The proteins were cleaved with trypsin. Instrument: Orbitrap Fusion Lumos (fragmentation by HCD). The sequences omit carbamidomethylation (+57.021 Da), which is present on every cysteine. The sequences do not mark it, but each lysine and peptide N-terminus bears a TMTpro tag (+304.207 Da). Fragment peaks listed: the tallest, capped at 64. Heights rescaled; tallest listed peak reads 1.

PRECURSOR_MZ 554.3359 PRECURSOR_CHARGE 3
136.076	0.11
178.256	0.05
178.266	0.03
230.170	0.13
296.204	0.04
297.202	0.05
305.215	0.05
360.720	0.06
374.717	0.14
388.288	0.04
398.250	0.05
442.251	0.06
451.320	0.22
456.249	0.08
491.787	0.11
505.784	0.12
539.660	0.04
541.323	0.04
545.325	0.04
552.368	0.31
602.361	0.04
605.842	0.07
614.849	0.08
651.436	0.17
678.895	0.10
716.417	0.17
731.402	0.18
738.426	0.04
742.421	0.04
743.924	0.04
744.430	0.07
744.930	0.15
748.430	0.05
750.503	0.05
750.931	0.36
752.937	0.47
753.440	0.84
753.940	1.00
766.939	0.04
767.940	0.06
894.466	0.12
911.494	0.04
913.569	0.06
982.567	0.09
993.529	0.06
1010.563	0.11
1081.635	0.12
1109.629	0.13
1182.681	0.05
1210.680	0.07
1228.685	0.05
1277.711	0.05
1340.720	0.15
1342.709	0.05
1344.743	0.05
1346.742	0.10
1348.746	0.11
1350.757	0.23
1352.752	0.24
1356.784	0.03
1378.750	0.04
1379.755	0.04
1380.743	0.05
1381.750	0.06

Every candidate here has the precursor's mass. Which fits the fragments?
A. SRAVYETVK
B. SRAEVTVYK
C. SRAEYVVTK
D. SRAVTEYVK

The answer is C.

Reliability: 0.99
Explained peaks:
552.37,y2
451.32,y1
731.40,b4-NH3
651.44,y3
374.72,b4(2+)
1109.63,b7
894.47,b5-NH3
1081.64,a7
505.78,b6(2+)
136.08,Y immonium
1010.56,b6
982.57,a6
456.25,b5(2+)
605.84,b8(2+)
1210.68,b8
993.53,b6-NH3
913.57,y5
305.22,cleaved tag
1182.68,a8
750.50,y4
748.43,b4
602.36,b3-NH3
911.49,b5